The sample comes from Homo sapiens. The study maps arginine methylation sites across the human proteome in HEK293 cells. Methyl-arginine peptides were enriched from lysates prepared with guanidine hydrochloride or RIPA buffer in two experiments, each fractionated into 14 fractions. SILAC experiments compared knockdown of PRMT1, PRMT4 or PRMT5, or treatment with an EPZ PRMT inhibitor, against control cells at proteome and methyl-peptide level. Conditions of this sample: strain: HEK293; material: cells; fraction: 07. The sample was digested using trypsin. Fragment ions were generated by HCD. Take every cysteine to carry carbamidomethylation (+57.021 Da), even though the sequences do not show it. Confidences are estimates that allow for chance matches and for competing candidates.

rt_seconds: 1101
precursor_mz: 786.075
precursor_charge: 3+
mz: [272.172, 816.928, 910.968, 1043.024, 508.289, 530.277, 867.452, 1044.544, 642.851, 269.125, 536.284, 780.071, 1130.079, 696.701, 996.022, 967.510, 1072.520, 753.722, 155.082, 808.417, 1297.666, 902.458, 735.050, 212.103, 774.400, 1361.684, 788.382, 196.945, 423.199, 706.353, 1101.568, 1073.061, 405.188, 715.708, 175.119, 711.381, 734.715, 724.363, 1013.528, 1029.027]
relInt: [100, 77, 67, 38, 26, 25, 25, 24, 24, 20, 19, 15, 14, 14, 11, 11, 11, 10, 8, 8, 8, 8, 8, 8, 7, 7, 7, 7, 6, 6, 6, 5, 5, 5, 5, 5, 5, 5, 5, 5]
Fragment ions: 175.119 y1, 272.172 y2, 530.277 y10++, 642.851 y12++, 711.381 y13++, 816.928 y16++, 867.452 y17++, 910.968 y18++, 967.510 y19++, 996.022 y20++, 1044.544 y21++, 1073.061 y22++, 715.708 y22+++, 1101.568 y23++, 734.715 y23+++, 1130.079 y24++, 753.722 y24+++, 155.082 b2, 212.103 b3, 269.125 b4, 423.199 b6, 536.284 b7, 724.363 b9, 1072.520 b13, 1297.666 b15, 1043.024 b23++, 808.417 y16-NH3++, 902.458 y18-NH3++, 405.188 b6-H2O, 706.353 b9-H2O, 508.289 a7, 780.071 precursor-H2O+++, 735.050 y23+++ M+1
Candidate: PGGGPGLSTPGGHPKPPHRGGGEPR
Estimated probability: 99%
Mods: none
Elemental formula: C101H158N36O30
Calculated mass: 2355.1945 Da
Cleavages seen: 14 of 24
From protein: Splicing factor, proline- and glutamine-rich (SFPQ, P23246)
Species: Homo sapiens
Measured neutral mass: 2355.203 Da
Order not shown by the fragments: P10-G12, P14-K15, P16-E23